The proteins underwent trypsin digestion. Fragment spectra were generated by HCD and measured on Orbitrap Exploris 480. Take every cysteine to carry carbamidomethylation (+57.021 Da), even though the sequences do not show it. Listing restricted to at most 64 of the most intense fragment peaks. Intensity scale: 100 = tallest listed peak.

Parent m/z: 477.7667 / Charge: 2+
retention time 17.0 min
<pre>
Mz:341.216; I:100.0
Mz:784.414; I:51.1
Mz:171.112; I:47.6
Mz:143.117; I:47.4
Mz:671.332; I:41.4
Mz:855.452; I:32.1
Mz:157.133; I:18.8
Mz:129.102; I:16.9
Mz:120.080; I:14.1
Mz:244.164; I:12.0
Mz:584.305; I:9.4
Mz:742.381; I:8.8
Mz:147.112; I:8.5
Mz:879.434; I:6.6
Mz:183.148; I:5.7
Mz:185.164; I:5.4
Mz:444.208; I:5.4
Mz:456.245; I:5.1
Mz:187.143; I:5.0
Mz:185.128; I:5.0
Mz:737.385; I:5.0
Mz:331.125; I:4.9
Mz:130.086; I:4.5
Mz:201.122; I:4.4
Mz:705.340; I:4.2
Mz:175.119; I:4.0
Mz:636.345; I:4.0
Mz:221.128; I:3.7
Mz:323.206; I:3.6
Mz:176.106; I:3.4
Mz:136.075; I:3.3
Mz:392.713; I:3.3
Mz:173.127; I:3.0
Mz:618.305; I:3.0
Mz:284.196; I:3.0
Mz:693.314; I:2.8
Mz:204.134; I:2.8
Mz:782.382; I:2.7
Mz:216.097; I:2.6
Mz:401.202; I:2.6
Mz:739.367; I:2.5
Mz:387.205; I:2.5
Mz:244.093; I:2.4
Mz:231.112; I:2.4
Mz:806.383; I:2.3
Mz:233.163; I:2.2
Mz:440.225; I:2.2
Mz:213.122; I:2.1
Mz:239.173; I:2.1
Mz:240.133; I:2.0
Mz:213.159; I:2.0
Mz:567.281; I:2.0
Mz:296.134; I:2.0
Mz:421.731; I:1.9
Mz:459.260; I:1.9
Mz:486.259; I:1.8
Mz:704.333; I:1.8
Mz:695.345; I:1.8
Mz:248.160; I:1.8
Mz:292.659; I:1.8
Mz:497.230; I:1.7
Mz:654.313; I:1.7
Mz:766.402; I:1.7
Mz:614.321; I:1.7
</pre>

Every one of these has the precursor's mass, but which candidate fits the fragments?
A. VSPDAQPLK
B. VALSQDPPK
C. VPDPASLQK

B, namely VALSQDPPK.

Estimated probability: 0.99
Peak annotations:
y1-H2O	129.10
y1-NH3	130.09
a2	143.12
y1	147.11
internal-AL-CO	157.13
b2	171.11
internal-LS-CO	173.13
internal-AL	185.13
internal-LS	201.12
internal-SQ	216.10
internal-QD	244.09
y2	244.16
b3	284.20
y3-H2O	323.21
internal-SQD	331.13
y3	341.22
y7^2+	392.71
internal-LSQD	444.21
y4	456.25
y5	584.31
y6	671.33
y7-H2O	766.40
y7	784.41
y8	855.45